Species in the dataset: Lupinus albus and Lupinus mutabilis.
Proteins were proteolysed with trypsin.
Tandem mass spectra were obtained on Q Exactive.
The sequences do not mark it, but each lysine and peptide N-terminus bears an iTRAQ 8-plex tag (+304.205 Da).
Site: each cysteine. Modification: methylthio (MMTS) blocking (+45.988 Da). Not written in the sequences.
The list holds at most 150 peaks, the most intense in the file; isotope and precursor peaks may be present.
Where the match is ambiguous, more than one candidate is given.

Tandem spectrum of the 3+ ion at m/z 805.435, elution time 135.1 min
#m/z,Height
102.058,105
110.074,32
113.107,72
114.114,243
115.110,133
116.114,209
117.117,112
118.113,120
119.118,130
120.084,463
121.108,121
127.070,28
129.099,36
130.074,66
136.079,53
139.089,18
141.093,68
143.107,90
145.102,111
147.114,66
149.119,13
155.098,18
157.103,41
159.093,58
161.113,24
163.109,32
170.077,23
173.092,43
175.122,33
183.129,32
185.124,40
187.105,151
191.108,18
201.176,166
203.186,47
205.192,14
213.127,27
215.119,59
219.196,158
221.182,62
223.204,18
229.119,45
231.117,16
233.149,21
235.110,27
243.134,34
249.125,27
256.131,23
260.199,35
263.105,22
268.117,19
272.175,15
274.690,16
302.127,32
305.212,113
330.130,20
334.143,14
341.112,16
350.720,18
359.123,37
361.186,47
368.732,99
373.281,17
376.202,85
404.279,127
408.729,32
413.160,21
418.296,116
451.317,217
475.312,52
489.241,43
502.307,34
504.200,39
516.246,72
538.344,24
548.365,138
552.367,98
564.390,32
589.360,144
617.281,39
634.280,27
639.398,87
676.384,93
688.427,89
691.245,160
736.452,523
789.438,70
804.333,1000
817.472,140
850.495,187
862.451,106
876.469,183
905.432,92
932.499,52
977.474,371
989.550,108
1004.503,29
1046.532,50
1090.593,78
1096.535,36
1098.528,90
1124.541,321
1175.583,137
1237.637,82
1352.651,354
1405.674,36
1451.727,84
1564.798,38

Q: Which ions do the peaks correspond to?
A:
y1 +K	451.317
y2 +T	552.367
y3 +S	639.398
y4 +P	736.452
y4++	368.732
y5 +N	850.495
b1 +L	418.296
b3 +EE	676.384
b5 +GE	862.451
b6 +D	977.474
b7 +F	1124.541
b8 +I	1237.637
b9 +D	1352.651
b10 +V	1451.727
b11 +L	1564.798
intact tag	305.212
reporter ion	113.107
reporter ion	114.114
reporter ion	115.110
reporter ion	116.114
reporter ion	117.117
reporter ion	118.113
reporter ion	119.118
reporter ion	121.108

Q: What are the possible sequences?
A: LEEGEDFIDVLNPSTK, near certain